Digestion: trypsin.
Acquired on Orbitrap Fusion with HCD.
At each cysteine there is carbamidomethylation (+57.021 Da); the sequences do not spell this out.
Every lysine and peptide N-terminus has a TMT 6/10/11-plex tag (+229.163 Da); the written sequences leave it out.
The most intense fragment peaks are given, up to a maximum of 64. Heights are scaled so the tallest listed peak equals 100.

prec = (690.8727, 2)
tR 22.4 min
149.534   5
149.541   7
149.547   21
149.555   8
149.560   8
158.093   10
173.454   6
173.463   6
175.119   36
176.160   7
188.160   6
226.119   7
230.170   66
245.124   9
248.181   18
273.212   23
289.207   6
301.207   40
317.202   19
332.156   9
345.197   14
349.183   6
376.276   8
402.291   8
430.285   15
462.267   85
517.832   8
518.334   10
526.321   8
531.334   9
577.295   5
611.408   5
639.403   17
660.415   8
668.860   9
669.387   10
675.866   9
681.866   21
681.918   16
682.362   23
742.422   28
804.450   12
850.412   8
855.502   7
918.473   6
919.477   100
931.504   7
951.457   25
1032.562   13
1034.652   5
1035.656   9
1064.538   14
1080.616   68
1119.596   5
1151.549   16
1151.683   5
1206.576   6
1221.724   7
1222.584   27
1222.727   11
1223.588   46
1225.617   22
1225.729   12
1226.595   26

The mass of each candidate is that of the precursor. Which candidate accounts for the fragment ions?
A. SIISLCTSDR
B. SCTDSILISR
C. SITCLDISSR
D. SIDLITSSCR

Option C. How many b and y ions match? 5 for A, 5 for B, 14 for C and 5 for D.

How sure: very high, 99%
Marked peaks: 919.477 is b6, 462.267 is y4, 230.170 is intact tag, 175.119 is y1, 951.457 is y8, 682.362 is precursor-NH3(2+), 681.866 is precursor-H2O(2+), 317.202 is b1, 430.285 is b2, 1064.538 is y9, 1032.562 is b7, 804.450 is b5, 158.093 is y1-NH3, 531.334 is b3, 245.124 is y2-NH3, 332.156 is y3-NH3, 402.291 is a2, 850.412 is y7, 289.207 is a1, 349.183 is y3, 1119.596 is b8, 577.295 is y5
Further peaks fit a co-eluting peptide: APQLPGVSNIR (2+, m/z 690.91): 526.321 is b3, 639.403 is b4, 742.422 is y7, 855.502 is y8, 1080.616 is y10